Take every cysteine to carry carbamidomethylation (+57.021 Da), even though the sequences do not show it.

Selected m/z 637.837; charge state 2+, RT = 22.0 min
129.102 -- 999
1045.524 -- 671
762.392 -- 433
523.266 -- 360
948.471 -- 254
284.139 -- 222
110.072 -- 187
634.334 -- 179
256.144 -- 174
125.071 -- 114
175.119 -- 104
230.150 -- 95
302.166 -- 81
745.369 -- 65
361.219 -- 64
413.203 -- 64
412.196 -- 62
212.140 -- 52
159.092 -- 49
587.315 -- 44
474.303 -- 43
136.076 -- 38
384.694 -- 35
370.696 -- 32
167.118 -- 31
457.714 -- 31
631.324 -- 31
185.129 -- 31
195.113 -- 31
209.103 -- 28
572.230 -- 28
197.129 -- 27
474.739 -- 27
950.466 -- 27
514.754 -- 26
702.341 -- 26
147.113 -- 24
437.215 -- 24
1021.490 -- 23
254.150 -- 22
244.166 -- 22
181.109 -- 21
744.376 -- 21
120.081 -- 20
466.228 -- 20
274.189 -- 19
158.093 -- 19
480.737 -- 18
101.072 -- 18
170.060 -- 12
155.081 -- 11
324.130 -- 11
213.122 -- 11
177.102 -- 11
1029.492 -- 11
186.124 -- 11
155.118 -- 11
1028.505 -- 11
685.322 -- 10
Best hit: TKPWQCLSVR
Assignment confidence: secure
Molecular formula: C56H91N17O15S
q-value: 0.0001
Protein: tRNA (guanine-N(7)-)-methyltransferase non-catalytic subunit WDR4 (WDR4, P57081)
Protein's organism: Homo sapiens
Neutral mass: 1273.659 Da
Order taken from the database: none
Labelled peaks: 1045.52 -> y8, 762.39 -> y6, 523.27 -> y8^2+, 948.47 -> y7, 284.14 -> int. PW, 634.33 -> y5, 256.14 -> int. PW-CO, 175.12 -> y1, 230.15 -> b2, 745.37 -> y6-NH3, 361.22 -> y3, 412.20 -> int. PWQ, 212.14 -> b2-H2O, 159.09 -> W immonium, 587.32 -> y9^2+, 474.30 -> y4, 572.23 -> int. PWQC, 474.74 -> y7^2+, 514.75 -> y8-NH3^2+, 744.38 -> y6-H2O, 466.23 -> y7-NH3^2+, 274.19 -> y2, 158.09 -> y1-NH3, 101.07 -> Q immonium, 213.12 -> b2-NH3, 1028.51 -> y8-NH3

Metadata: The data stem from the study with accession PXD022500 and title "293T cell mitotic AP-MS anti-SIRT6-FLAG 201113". The sample derives from Homo sapiens. Paclitaxel-arrested 293T cells lysed, anti-FLAG immunoprecipitation, SDS-PAGE, in-gel tryptic digestion; nano-LC C18 120 min gradient, Q Exactive HF-X DDA, ion trap CID MS/MS; Sequest HT/Proteome Discoverer and SAINT scoring. The sample: strain: HEK293T; material: cells; treatment: paclitaxel (mitotic arrest); time: mitosis; medium: DMEM with 10% fetal bovine serum; extract: anti-FLAG immunoprecipitation, in-gel digest. Proteins were cut into peptides with trypsin. For these spectra the fragmentation method was HCD.